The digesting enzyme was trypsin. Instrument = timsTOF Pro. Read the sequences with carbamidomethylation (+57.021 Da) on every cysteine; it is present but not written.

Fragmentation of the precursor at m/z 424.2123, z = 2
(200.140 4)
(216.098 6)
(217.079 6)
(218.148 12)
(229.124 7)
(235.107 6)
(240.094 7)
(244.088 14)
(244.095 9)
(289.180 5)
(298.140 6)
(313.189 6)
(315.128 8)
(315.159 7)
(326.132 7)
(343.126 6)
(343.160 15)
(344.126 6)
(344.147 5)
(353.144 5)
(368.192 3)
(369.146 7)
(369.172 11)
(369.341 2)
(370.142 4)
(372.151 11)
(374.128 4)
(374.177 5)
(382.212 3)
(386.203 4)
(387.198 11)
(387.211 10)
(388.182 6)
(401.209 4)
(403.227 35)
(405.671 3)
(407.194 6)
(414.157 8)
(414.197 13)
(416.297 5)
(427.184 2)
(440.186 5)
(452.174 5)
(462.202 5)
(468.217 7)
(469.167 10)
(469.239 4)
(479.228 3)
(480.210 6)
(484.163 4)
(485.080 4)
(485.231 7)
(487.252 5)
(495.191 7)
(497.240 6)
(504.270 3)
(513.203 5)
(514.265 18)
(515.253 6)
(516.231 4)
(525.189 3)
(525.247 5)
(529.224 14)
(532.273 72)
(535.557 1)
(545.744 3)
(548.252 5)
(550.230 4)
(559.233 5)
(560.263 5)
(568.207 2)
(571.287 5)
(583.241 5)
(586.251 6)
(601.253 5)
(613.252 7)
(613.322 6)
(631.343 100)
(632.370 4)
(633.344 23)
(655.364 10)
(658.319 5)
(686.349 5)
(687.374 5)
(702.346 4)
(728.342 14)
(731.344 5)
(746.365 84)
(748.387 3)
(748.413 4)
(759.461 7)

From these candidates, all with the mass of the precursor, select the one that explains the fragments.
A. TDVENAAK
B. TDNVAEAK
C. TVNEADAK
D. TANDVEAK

Candidate A: TDVENAAK. Matched b and y ions stand at 7 for A, 4 for B, 3 for C and 2 for D.

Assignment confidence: very high
Fragment ions: y2-H2O at 200.140; b2 at 217.079; y2 at 218.148; y3 at 289.180; b3-H2O at 298.140; int. ENA at 315.128; int. VEN at 343.160; y4-NH3 at 386.203; y4 at 403.227; int. VENA at 414.197; b4-H2O at 427.184; y5-H2O at 514.265; y5-NH3 at 515.253; y5 at 532.273; b5 at 559.233; b6-NH3 at 613.252; y6-H2O at 613.322; y6 at 631.343; y7-H2O at 728.342; y7 at 746.365